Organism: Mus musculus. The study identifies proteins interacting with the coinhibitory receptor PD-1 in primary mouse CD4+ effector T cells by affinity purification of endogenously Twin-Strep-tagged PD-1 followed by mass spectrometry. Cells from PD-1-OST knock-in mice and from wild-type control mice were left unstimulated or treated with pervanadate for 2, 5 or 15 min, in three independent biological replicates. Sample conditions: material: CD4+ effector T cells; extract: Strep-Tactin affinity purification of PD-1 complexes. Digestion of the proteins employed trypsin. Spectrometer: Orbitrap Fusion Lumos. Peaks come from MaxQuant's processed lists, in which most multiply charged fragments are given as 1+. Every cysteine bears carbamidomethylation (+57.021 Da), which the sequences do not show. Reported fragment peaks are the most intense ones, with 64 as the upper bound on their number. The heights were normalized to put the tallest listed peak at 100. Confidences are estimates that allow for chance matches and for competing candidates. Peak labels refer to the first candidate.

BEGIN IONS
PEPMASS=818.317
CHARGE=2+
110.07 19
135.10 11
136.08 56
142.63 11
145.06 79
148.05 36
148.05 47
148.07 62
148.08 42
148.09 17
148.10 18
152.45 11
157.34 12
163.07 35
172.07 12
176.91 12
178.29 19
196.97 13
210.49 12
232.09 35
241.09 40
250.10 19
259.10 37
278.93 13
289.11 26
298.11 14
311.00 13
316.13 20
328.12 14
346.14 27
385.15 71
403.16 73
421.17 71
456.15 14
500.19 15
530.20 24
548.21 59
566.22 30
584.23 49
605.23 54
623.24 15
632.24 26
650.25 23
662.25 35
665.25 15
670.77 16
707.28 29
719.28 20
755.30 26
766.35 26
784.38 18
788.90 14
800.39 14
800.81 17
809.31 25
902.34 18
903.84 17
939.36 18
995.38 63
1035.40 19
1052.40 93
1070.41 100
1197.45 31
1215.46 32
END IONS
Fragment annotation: 136.08: immonium Y, 145.06: y2-H2O, 163.07: y2, 172.07: int(GGG), 232.09: y3-H2O, 241.09: b4-H2O, 250.10: y3, 259.10: b4, 289.11: y4-H2O, 298.11: b5-H2O, 316.13: b5, 346.14: y5-H2O, 385.15: b6-H2O, 403.16: b6, 421.17: y6, 548.21: b7-H2O, 566.22: b7, 584.23: y7, 605.23: b8-H2O, 623.24: b8, 662.25: b9-H2O, 719.28: b10-H2O, 755.30: y10, 809.31: parent-H2O^2, 995.38: b14, 1052.40: b15, 1070.41: y15, 1197.45: b16-H2O, 1215.46: b16
Proposed sequence: GGSGGSYGGGGSGGGYGGGSGS
Match probability: 0.99
Modifications: none
Chemical formula: C63H90N22O30
Calculated mass: 1634.6193 Da
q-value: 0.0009
Source protein: Keratin, type I cytoskeletal 9 (KRT9, P35527)
Protein positions: 491-512
Measured neutral mass: 1634.619 Da
Specificity: one end was not made by the enzyme
Order not shown by the fragments: G1-G4, G9-S12, G21-S22